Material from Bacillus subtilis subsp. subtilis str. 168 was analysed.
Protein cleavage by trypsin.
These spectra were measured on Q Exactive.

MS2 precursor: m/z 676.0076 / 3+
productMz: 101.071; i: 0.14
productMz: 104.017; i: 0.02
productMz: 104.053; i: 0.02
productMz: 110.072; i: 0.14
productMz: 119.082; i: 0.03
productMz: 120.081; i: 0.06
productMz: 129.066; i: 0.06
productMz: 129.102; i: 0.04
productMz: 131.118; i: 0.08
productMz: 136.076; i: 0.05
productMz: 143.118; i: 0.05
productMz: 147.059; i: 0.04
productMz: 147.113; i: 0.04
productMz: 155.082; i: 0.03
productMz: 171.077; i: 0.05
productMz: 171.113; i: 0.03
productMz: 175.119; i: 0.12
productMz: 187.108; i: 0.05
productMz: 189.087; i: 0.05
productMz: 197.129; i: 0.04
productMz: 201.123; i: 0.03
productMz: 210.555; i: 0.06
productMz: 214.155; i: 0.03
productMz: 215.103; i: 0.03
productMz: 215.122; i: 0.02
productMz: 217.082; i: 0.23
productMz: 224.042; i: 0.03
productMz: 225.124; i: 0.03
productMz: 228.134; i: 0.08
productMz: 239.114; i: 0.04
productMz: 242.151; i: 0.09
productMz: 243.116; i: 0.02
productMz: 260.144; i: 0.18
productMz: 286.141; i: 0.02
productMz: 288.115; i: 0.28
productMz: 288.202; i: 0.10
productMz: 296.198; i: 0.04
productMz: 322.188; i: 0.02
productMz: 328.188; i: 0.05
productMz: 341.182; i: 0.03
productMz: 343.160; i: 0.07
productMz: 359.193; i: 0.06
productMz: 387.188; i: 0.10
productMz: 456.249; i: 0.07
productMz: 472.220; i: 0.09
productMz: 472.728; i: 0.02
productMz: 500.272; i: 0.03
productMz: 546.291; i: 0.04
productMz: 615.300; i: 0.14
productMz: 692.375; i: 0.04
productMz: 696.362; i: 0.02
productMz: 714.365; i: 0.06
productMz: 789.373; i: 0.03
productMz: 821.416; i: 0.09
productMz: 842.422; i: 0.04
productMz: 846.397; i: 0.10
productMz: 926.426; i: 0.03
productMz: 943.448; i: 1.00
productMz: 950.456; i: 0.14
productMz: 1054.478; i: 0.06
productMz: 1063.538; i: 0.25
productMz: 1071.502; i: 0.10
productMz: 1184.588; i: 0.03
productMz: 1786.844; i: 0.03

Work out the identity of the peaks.
| m/z | ion |
|---|---|
| 175.119 | y1 |
| 288.202 | y2 |
| 546.291 | y4 |
| 789.373 | y6 |
| 846.397 | y7 |
| 943.448 | y8 |
| 472.220 | y8^2 |
| 1071.502 | y9 |
| 1184.588 | y10 |
| 217.082 | b2 |
| 288.115 | b3 |
| 387.188 | b4 |
| 500.272 | b5 |
| 615.300 | b6 |
| 714.365 | b7 |
| 842.422 | b8 |
| 926.426 | y8-NH3 |
| 1054.478 | y9-NH3 |
| 696.362 | b7-H2O |
| 189.087 | a2 |
| 359.193 | a4 |
| 143.118 | internal AV-CO |
| 155.082 | internal PG |
| 171.113 | internal AV |
| 187.108 | internal DV-CO |
| 214.155 | internal QI-CO |
| 215.103 | internal DV |
| 228.134 | internal VQ |
| 242.151 | internal QI |
| 286.141 | internal DAV |
| 328.188 | internal VLD |
| 343.160 | internal DVQ |
| 101.071 | imm Q |

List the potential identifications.
TDAVLDVQIQPGNEEEIR
P(correct): 0.99
Next best: none close

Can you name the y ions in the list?
y1, y2, y4, y6, y7, y8, y9 and y10.

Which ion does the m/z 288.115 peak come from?
The ion at m/z 288.115 is b3, corresponding to the first 3 residues (TDA), charge 1+.

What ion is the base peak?
The peak at m/z 943.448 is the ion y8, which here means the last 8 residues (PGNEEEIR), charge 1+.

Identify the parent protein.
Uncharacterized protein YpfA (ypfA, P38491), residues 105 to 122.